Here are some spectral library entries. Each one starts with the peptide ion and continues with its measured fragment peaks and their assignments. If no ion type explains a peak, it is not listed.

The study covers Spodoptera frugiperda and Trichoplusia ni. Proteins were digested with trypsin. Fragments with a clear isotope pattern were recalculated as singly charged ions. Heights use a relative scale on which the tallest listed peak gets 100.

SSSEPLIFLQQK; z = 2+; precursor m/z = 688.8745
```text
120.081	45 <immonium F>
129.102	100 <y(1)-H2O>
130.086	31 <y(1)-NH3>
147.076	46 <a(2)>
147.113	51 <y(1)>
157.061	34 <b(2)-H2O>
175.071	55 <b(2)>
244.093	78 <b(3)-H2O>
257.160	21 <y(2)-H2O>
258.145	41 <y(2)-NH3>
275.171	32 <y(2)>
324.228	47 <PLI internal>
373.134	19 <b(4)-H2O>
385.219	34 <y(3)-H2O>
386.203	47 <y(3)-NH3>
403.232	23 <y(3)>
471.297	37 <PLIF internal>
516.315	43 <y(4)>
663.383	90 <y(5)>
696.356	35 <b(7)-H2O>
776.467	60 <y(6)>
889.550	22 <y(7)>
986.604	99 <y(8)>
```
Match probability: 0.99

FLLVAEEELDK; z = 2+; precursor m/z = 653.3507
```text
120.081	88 <immonium F>
129.102	18 <y(1)-H2O>
130.086	13 <y(1)-NH3>
147.113	24 <y(1)>
233.165	96 <a(2)>
261.160	100 <b(2)>
374.244	24 <b(3)>
504.267	12 <y(4)>
762.353	16 <y(6)>
833.388	77 <y(7)>
932.457	65 <y(8)>
1045.542	69 <y(9)>
```
Match probability: 0.99

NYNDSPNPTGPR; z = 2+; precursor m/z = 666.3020
```text
136.076	60 <immonium Y>
175.119	11 <y(1)>
184.109	3 <PN-CO internal>
212.103	11 <PN internal>
230.077	8 <ND internal>
250.119	100 <a(2)>
255.145	3 <y(2)-NH3>
260.103	3 <b(2)-H2O>
261.086	14 <b(2)-NH3>
272.171	7 <y(2)>
278.114	30 <b(2)>
312.166	3 <y(3)-NH3>
317.109	6 <NDS internal>
329.193	14 <y(3)>
375.130	6 <b(3)-NH3>
392.154	4 <b(3)>
393.138	4 <YND internal>
430.241	4 <y(4)>
490.156	4 <b(4)-NH3>
510.269	6 <y(5)-NH3>
527.294	42 <y(5)>
624.312	5 <y(6)-NH3>
641.338	11 <y(6)>
721.365	4 <y(7)-NH3>
738.389	93 <y(7)>
807.411	4 <y(8)-H2O>
808.395	3 <y(8)-NH3>
825.421	71 <y(8)>
922.438	6 <y(9)-H2O>
940.447	37 <y(9)>
1036.484	3 <y(10)-H2O>
1037.466	13 <y(10)-NH3>
1054.490	66 <y(10)>
```
Match probability: 0.99